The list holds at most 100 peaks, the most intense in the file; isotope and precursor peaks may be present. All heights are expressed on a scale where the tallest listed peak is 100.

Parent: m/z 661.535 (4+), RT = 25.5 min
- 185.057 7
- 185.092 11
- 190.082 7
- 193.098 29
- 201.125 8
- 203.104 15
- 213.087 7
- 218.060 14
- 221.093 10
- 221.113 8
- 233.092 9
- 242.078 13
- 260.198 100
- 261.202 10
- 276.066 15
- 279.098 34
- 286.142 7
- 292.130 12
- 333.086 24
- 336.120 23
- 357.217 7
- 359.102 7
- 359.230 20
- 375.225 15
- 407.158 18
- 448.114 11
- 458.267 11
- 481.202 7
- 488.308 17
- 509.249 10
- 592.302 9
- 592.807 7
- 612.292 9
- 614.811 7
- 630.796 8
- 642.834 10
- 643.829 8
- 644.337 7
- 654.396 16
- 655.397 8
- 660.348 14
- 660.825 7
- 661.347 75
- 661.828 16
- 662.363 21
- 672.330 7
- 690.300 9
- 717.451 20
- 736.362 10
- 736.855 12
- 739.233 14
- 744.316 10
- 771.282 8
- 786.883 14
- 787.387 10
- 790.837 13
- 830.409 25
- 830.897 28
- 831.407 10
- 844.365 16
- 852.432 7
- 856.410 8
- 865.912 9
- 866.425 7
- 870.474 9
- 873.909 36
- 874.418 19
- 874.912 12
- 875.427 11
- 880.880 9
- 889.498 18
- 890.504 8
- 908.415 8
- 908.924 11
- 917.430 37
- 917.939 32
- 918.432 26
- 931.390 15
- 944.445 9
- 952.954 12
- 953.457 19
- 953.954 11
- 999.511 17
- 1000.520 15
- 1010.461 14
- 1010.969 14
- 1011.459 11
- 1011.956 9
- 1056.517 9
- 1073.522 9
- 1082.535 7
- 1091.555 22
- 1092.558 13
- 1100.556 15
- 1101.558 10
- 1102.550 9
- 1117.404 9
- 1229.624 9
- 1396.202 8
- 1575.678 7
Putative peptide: AGYDGC(+57.02)DASSSTENHSDGDTKIDLK
Estimated probability: 99%
Monoisotopic mass: 2642.1038 Da
Matched intensity: 45%
Measured neutral mass: 2642.111 Da
Order taken from the database: A1-Y3, G5-C6, E13-N14, S16-D17, G18-D19, T20-K21, L24-K25
Fragment matches: 260.20 y2, 917.43 y17++, 873.91 y16++, 917.94 y17++ isotope, 830.41 y15++, 333.09 internal-DGC(+57.02), 336.12 internal-GYD, 1091.56 y10, 359.23 y6++, 717.45 y6, 953.46 y18++ isotope, 874.42 y16++ isotope, 407.16 b4, 889.50 y8, 488.31 y4, 375.23 y3, 1010.46 y19++, 739.23 b7, 1010.97 y19++ isotope, 786.88 y14++, 1092.56 y10 isotope, 952.95 y18++, 874.91 y16++ 2nd isotope, 292.13 b3, 953.95 y18++ 2nd isotope, 448.11 internal-DGC(+57.02)D, 908.92 y17-NH3++, 736.36 y13++, 261.20 y2 isotope, 787.39 y14++ isotope, 944.45 y18-NH3++, 908.42 y17-H2O++, 890.50 y8 isotope, 357.22 y3-H2O, 614.81 y11++

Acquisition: Recorded for this sample: organism: Arabidopsis thaliana; strain: Columbia; material: submerged culture medium; genotype: wild type; medium: B5 liquid medium with 1% sucrose; extract: Lys-C/trypsin digest. Protease: trypsin. MS/MS on Q Exactive, fragmentation by HCD.